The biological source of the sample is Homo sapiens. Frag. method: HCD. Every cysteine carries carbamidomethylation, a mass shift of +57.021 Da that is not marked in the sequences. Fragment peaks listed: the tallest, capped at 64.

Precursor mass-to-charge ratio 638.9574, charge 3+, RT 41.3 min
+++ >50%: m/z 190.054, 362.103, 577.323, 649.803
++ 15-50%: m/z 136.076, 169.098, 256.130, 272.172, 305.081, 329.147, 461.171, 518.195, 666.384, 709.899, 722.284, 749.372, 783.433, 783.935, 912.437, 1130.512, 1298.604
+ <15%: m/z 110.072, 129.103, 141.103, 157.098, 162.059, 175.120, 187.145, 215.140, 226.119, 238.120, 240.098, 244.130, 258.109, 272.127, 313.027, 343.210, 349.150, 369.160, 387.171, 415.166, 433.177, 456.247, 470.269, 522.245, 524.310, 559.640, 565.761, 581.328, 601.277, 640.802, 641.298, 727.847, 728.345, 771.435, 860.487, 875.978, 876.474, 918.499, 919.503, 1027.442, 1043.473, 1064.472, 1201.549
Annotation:
ion	m/z
y1 +R	175.120
y2 +P	272.172
y3 +A	343.210
y5 +PH	577.323
y7 +GD	749.372
y8 +Y	912.437
y9 +M	1043.473
y9++	522.245
y10 +S	1130.512
y10++	565.761
y11 +A	1201.549
y11++	601.277
y12 +P	1298.604
y12++	649.803
y14++ +GV	727.847
b1 +[+42.0106]-M[+15.9949]	190.054
b2 +D	305.081
b3 +G	362.103
b4 +V	461.171
b5 +G	518.195
y12-H2O++	640.802
a1	162.059
a4	433.177
internal-GV-CO	129.103
internal-PA-CO	141.103
internal-GV	157.098
internal-PA	169.098
internal-PAS-H2O	238.120
internal-PAS	256.130
internal-DGV	272.127
internal-DGVG	329.147
internal-PASM	387.171
H immonium	110.072
Y immonium	136.076
y12-H2O++ M+1	641.298
y14++ M+1	728.345
ID: [+42.0106]-M[+15.9949]DGVGVPASMYGDPHAPR
Certainty: 99%
Molecular formula: C81H123N23O27S2
Calculated mass: 1913.8400 Da
Explained intensity: 69%
Bond coverage: 15 of 17
From protein: Homeobox protein Meis2 (MEIS2, O14770)
Protein's organism: Homo sapiens
Measured neutral mass: 1913.850 Da